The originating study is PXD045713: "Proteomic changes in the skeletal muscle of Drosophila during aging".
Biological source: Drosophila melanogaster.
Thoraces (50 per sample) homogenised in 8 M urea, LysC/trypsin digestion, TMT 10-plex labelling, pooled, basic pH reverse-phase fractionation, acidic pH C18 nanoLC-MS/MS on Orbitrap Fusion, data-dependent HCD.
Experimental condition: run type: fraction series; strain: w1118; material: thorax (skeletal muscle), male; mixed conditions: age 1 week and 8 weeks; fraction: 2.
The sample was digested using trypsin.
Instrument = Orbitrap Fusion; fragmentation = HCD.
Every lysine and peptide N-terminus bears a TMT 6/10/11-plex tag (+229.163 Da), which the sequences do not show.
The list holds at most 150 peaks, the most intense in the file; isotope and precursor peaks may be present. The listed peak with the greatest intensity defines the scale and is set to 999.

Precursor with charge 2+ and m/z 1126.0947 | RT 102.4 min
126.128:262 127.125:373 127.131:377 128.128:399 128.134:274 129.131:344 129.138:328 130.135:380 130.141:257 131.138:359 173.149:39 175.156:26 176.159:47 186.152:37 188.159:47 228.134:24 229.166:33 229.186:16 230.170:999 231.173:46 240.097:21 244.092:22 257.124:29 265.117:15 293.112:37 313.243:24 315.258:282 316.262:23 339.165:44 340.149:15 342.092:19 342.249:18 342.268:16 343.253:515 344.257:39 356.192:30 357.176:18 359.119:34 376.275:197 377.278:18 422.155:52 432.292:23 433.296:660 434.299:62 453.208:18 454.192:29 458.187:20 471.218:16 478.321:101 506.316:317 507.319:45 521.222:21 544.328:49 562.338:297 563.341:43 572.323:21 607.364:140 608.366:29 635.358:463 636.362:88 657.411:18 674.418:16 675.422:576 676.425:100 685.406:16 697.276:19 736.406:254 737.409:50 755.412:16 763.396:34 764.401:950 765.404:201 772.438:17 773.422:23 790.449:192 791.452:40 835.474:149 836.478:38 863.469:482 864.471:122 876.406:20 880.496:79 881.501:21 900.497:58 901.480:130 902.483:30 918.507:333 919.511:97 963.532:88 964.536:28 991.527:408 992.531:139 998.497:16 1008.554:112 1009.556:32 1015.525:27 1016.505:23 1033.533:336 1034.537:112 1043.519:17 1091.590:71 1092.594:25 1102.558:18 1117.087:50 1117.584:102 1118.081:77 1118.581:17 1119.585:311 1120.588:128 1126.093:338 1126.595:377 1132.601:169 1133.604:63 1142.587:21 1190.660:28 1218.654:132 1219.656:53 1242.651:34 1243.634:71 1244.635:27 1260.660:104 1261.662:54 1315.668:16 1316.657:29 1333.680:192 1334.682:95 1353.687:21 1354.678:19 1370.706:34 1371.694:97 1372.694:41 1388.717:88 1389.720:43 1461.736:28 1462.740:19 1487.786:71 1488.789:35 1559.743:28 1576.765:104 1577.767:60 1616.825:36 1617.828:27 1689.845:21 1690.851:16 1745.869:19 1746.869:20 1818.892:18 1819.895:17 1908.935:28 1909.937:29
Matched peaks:
376.275 y1
433.296 y2
562.338 y3
675.422 y4
790.449 y5
918.507 y6
1033.533 y7
1132.601 y8
1260.660 y9
1388.717 y10
1487.786 y11
1616.825 y12
1745.869 y13
1908.935 y14
343.253 b1
506.316 b2
635.358 b3
764.401 b4
863.469 b5
991.527 b6
1119.585 b7
1218.654 b8
1333.680 b9
1461.736 b10
1576.765 b11
1689.845 b12
1818.892 b13
544.328 y3-H2O
657.411 y4-H2O
772.438 y5-H2O
773.422 y5-NH3
900.497 y6-H2O
901.480 y6-NH3
1015.525 y7-H2O
1016.505 y7-NH3
1242.651 y9-H2O
1243.634 y9-NH3
1370.706 y10-H2O
1371.694 y10-NH3
1102.558 b7-NH3
1315.668 b9-H2O
1316.657 b9-NH3
1559.743 b11-NH3
315.258 a1
478.321 a2
607.364 a3
736.406 a4
835.474 a5
963.532 a6
1091.590 a7
1190.660 a8
1117.087 precursor-H2O 2+
1117.584 precursor-NH3 2+
1126.093 precursor 2+
228.134 int(VQ)
244.092 int(DQ)
257.124 int(QQ)
265.117 int(YE-CO)
293.112 int(YE)
339.165 int(EVQ-H2O)
356.192 int(VQQ)
357.176 int(EVQ)
359.119 int(DQD)
422.155 int(YEE)
458.187 int(VDQD)
471.218 int(QQVD)
521.222 int(YEEV)
230.170 intact tag
126.128 reporter
127.125 reporter
127.131 reporter
128.128 reporter
128.134 reporter
129.131 reporter
129.138 reporter
130.135 reporter
130.141 reporter
131.138 reporter
231.173 intact tag M+1
316.262 a1 M+1
344.257 b1 M+1
377.278 y1 M+1
434.299 y2 M+1
507.319 b2 M+1
563.341 y3 M+1
608.366 a3 M+1
636.362 b3 M+1
676.425 y4 M+1
737.409 a4 M+1
765.404 b4 M+1
791.452 y5 M+1
836.478 a5 M+1
864.471 b5 M+1
902.483 y6-NH3 M+1
919.511 y6 M+1
964.536 a6 M+1
992.531 b6 M+1
1034.537 y7 M+1
1092.594 a7 M+1
1118.081 precursor-NH3 2+ M+1
1118.581 precursor-NH3 2+ M+2
1120.588 b7 M+1
1126.595 precursor 2+ M+1
1133.604 y8 M+1
1219.656 b8 M+1
1244.635 y9-NH3 M+1
1261.662 y9 M+1
1334.682 b9 M+1
1372.694 y10-NH3 M+1
1389.720 y10 M+1
1462.740 b10 M+1
1488.789 y11 M+1
1577.767 b11 M+1
1617.828 y12 M+1
1690.851 b12 M+1
1746.869 y13 M+1
1819.895 b13 M+1
1909.937 y14 M+1
Hits:
1. LYEEVQQVDQDLEGK	0.99
Molecular formula: C93[13C]8H161N21[15N]2O34 | Theoretical neutral mass: 2250.1785 Da | Error: -1.6 ppm | Backbone bonds with an ion: 14 of 14 | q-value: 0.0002 | Order taken from the database: none